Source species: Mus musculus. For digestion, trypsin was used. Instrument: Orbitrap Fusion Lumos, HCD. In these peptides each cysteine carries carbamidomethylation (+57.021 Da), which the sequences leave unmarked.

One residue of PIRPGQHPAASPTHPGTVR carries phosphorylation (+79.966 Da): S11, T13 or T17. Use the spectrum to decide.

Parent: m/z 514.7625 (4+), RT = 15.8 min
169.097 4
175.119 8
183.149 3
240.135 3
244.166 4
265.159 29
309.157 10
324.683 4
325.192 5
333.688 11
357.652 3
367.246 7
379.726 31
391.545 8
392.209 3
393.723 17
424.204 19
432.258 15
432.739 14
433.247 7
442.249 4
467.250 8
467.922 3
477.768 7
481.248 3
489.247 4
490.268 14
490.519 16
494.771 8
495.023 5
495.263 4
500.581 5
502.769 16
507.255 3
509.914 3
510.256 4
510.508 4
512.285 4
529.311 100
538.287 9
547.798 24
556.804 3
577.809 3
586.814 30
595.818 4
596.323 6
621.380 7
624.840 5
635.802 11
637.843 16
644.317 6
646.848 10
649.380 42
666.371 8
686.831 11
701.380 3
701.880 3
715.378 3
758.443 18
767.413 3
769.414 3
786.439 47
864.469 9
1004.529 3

A modification at S11 accounts for y8++ at 432.739, y7 at 767.413 and y8 at 864.469, whereas one at T13 does not. The site that agrees with y5++ at 265.159, y4 at 432.258 and y5 at 529.311 is S11 and not T17. The modification is placed on S11, which gives PIRPGQHPAAS(ph)PTHPGTVR.

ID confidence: secure, 99%
Identified fragments:
ion	m/z
y5	529.311
b7	786.439
b6	649.380
y12-H3PO4++	586.814
y5++	265.159
b11-H3PO4++	547.798
y12+++	424.204
a7	758.443
b7++	393.723
precursor-H3PO4++++ isotope	490.519
y10-H3PO4++	502.769
y4	432.258
precursor-H3PO4++++	490.268
y8++	432.739
y12++	635.802
b13-H2O++	686.831
y6++	333.688
b13-H3PO4++	646.848
y8	864.469
y11-H3PO4++	538.287
y9-H3PO4++	467.250
y6	666.371
y1	175.119
b3	367.246
b8-H2O++	433.247
b9++	477.768
b12-H3PO4++	596.323
b6++	325.192
b8++	442.249
precursor-NH3++++	510.508
precursor-H2O++++	510.256
int PA	169.097
y5-NH3	512.285
y6-H2O++	324.683
b14+++	509.914
y10-H3PO4	1004.529
a2	183.149
b14-H3PO4++	715.378
y7	767.413
int PAA	240.135
b7-NH3	769.414